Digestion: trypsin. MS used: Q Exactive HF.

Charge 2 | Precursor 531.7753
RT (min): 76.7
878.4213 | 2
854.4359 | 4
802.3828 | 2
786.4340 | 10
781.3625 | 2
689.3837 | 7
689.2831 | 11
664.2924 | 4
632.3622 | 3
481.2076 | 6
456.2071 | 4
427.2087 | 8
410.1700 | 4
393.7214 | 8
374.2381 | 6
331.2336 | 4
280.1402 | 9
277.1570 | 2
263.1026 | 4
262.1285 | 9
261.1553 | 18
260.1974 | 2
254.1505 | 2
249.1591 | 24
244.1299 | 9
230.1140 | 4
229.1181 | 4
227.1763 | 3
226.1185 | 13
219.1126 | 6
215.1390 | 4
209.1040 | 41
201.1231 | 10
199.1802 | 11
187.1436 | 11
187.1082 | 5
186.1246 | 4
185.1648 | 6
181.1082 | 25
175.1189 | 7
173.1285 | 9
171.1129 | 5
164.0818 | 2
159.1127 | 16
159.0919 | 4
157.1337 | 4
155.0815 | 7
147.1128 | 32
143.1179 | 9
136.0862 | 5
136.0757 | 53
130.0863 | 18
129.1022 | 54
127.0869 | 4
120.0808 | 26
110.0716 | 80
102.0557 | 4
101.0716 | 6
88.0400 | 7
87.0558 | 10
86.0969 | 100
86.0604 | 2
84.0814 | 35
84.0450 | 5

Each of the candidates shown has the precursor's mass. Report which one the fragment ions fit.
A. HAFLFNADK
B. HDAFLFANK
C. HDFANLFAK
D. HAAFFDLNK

D

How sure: good, 90%
Ions assigned: Imm-L/I at 86.0969 | Imm-H at 110.0716 | y1-H2O at 129.1022 | b2 at 209.1040 | Imm-K-NH3 at 84.0814 | y1 at 147.1128 | Imm-F at 120.0808 | a2 at 181.1082 | y2 at 261.1553 | y1-NH3 at 130.0863 | Imm-N at 87.0558 | internal DL-CO at 201.1231 | b3 at 280.1402 | b3-H2O at 262.1285 | y2-NH3 at 244.1299 | b4 at 427.2087 | Imm-D at 88.0400 | internal AF at 219.1126 | internal AFFD at 481.2076 | y3 at 374.2381 | y7 at 854.4359 | internal FFD at 410.1700 | internal DL at 229.1181 | internal FD at 263.1026 | b7 at 802.3828
Likely also present: LYPGVSDALK [z=2] - y2 at 260.1974 | b2 at 277.1570 | y3 at 331.2336 | y6 at 632.3622 | y7 at 689.3837 | y8 at 786.4340